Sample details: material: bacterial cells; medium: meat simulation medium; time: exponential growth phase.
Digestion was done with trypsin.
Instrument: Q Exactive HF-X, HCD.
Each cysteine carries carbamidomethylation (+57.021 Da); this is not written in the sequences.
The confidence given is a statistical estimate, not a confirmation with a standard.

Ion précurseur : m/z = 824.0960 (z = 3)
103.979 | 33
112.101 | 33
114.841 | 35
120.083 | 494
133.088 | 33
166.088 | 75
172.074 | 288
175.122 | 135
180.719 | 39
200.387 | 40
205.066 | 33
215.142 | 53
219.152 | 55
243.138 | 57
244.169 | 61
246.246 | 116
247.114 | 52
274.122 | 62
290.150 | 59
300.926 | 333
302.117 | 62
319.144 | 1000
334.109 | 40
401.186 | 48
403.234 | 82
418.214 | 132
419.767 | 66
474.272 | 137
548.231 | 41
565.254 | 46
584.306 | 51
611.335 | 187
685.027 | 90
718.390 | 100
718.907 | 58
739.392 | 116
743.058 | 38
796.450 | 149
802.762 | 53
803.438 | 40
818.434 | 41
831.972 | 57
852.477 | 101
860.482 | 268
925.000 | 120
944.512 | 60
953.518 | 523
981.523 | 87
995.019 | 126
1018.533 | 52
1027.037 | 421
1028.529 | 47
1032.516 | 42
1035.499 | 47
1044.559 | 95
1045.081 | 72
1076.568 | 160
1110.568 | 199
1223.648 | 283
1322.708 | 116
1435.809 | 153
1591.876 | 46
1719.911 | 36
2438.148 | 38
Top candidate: NGFVM(+15.99)GEGAGVLVLEELQHALDR
Match probability: 0.99
Calculated mass: 2469.2322 Da
Error: +13.7 ppm
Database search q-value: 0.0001
Observed mass: 2469.266 Da
Order not fixed by the main ion series: N1-G2, G10-V11
Interpreted peaks: y1 175.122, y2 290.150, y3 403.234, y4 474.272, y5 611.335, y6 739.392, y7 852.477, y8 981.523, y9 1110.568, y10 1223.648, y11 1322.708, y12 1435.809, y14 1591.876, y14^2 796.450, y15^2 831.972, y16^2 860.482, y17^2 925.000, y18^2 953.518, y19^2 1027.037, y20^2 1076.568, b2 172.074, b3 319.144, b4 418.214, b5 565.254, y18-18^2 944.512, y19-17^2 1018.533, b3-17 302.117, b4-17 401.186, b5-17 548.231, prec-64^3 802.762, internal-M(+15.99)G 205.066, internal-LE-28 215.142, internal-LE 243.138, internal-VM(+15.99) 247.114, internal-M(+15.99)GE 334.109, Imm-F 120.083